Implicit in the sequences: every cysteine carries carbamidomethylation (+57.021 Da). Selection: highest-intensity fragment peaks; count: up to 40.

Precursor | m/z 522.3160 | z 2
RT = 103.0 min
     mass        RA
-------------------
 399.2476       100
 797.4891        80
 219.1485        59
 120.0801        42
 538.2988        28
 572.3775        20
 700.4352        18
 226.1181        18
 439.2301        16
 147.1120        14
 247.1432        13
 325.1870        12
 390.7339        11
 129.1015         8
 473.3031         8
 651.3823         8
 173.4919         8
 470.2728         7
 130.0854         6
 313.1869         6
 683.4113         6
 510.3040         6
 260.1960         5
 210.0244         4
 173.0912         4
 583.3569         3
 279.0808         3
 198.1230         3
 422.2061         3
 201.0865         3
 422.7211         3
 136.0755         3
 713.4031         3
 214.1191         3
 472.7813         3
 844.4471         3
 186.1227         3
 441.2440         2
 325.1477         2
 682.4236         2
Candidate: VFPQVNVIK
How sure: 99%
Mods: none
Mass error: -0.1 ppm
Matched intensity: 90%
Bond coverage: 7 of 8
From protein: Alpha-N-acetylglucosaminidase (Naglu, O88325)
Location: 254-262
Interpreted peaks:
- y1+, 147.1120
- y2+, 260.1960
- y4+, 473.3031
- y5+, 572.3775
- y6+, 700.4352
- y7+, 797.4891
- y7++, 399.2476
- y8++, 472.7813
- b2+, 247.1432
- y1-H2O+, 129.1015
- y1-NH3+, 130.0854
- y6-NH3+, 683.4113
- y7-NH3++, 390.7339
- a2+, 219.1485
- int. VN-CO, 186.1227
- int. PQ-CO, 198.1230
- int. VN, 214.1191
- int. PQ, 226.1181
- int. VNV, 313.1869
- int. PQV, 325.1870
- int. PQVN, 439.2301
- int. QVNV, 441.2440
- int. PQVNV, 538.2988
- int. PQVNVI, 651.3823
- F immonium, 120.0801

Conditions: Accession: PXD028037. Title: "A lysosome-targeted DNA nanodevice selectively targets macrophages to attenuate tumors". This one is from Mus musculus. Digestion enzyme: trypsin. Spectra were recorded on Orbitrap Fusion Lumos using HCD fragmentation.